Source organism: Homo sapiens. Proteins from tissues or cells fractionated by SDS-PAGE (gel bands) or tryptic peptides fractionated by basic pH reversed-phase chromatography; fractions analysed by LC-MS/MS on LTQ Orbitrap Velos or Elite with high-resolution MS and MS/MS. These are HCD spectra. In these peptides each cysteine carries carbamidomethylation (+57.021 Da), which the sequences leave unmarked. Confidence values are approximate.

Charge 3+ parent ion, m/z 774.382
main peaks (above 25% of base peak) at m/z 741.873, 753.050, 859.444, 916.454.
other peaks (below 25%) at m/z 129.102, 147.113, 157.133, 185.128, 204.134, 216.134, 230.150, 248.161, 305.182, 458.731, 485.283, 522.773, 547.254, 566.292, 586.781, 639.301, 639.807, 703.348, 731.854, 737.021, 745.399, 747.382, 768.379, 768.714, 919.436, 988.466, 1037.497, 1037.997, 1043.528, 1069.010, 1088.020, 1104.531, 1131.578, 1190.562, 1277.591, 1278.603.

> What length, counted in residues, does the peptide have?
It has 22 residues.

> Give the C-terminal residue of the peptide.
That is glycine (G).

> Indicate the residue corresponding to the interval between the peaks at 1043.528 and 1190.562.
The gap amounts to 147.034; the matching residue is methionine (M) with oxidation at residue mass 147.035.

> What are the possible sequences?
IASGRPYNPSM[Oxidation]SKPDGWGVTKG
How sure: confident

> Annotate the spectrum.
204.134 -> y2+, 305.182 -> y3+, 916.454 -> y9+, 458.731 -> y9++, 522.773 -> y10++, 1131.578 -> y11+, 566.292 -> y11++, 639.807 -> y12++, 731.854 -> y14++, 1069.010 -> y20++, 1104.531 -> y21++, 185.128 -> b2+, 485.283 -> b5+, 745.399 -> b7+, 859.444 -> b8+, 1043.528 -> b10+, 1190.562 -> b11+, 1277.591 -> b12+, 639.301 -> b12++, 703.348 -> b13++, 988.466 -> y18-NH3++, 586.781 -> b11-H2O++, 157.133 -> a2+, 753.050 -> prec-CH4SO+++, 768.379 -> prec-H2O+++, 768.714 -> prec-NH3+++, 216.134 -> internal-SK, 230.150 -> internal-TK, 547.254 -> internal-PSM[Oxidation]SK, 1278.603 -> b12+ isotope

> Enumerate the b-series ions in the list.
b2, b5, b7, b8, b10, b11, b12 and b13.

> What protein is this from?
Betaine--homocysteine S-methyltransferase 1 (BHMT, Q93088), residues 357 to 378.

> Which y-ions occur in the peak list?
y2, y3, y9, y10, y11, y12, y14, y20 and y21.

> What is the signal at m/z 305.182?
Ion y3+ is the peak at m/z 305.182: the last 3 residues (TKG), charge 1+.